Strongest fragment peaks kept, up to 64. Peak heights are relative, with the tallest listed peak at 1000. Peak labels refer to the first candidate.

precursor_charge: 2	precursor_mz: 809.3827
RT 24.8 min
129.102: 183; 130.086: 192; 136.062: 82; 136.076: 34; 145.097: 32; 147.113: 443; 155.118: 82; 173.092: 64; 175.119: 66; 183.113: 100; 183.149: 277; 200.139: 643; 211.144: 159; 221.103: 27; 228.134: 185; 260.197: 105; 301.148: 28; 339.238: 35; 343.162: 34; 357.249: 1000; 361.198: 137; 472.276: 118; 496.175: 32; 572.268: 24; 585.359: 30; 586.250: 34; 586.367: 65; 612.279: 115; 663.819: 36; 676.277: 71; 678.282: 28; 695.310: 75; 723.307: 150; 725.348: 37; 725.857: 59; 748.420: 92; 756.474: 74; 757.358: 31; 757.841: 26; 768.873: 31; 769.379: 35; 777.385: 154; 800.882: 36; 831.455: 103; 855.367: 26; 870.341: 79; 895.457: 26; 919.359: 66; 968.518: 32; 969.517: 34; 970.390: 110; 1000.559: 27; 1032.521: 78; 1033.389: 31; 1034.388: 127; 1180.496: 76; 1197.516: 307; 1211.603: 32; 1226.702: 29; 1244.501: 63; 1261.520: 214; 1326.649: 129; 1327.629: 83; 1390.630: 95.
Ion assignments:
* 147.113 = y1 +K
* 260.197 = y2 +I
* 357.249 = y3 +P
* 472.276 = y4 +D
* 585.359 = y5 +L
* 748.420 = y6 +Y
* 895.457 = y7 +M(+15.99)
* 1032.521 = y8 +H
* 1390.630 = y11 +DNE
* 228.134 = b2 +NI
* 343.162 = b3 +D
* 586.250 = b5 +NE
* 723.307 = b6 +H
* 870.341 = b7 +M(+15.99)
* 1033.389 = b8 +Y
* 1261.520 = b10 +LD
* 129.102 = y1-18
* 130.086 = y1-17
* 339.238 = y3-18
* 831.455 = y7-64
* 968.518 = y8-64
* 1211.603 = y10-64
* 1197.516 = b10-64
* 1244.501 = b10-17
* 200.139 = a2
* 695.310 = a6
* 777.385 = prec-64(2+)
* 183.149 = int(PI-28)
* 211.144 = int(PI)
* 496.175 = int(DNEH)
* 136.076 = imm(Y)
* 969.517 = y8-64 13C
Sequences that fit:
- NIDNEHM(+15.99)YLDPIK	firm
Mods: oxidation on M7; Chemical formula: C70H108N18O24S; Theoretical neutral mass: 1616.7505 Da; Precursor mass error: +0.2 ppm; Matched intensity: 72%; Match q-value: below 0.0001; Residues whose order the peaks leave open: N1-I2, N4-E5

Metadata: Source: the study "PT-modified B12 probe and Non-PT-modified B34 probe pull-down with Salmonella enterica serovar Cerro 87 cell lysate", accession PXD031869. The sample originates from Salmonella enterica subsp. enterica serovar Cerro. Experimental condition: strain: Cerro 87; material: cell lysate pull-down; medium: LB; treatment: PT-modified DNA probe B12 pull-down. Digestion of the proteins employed trypsin. The peptides were measured on Q Exactive.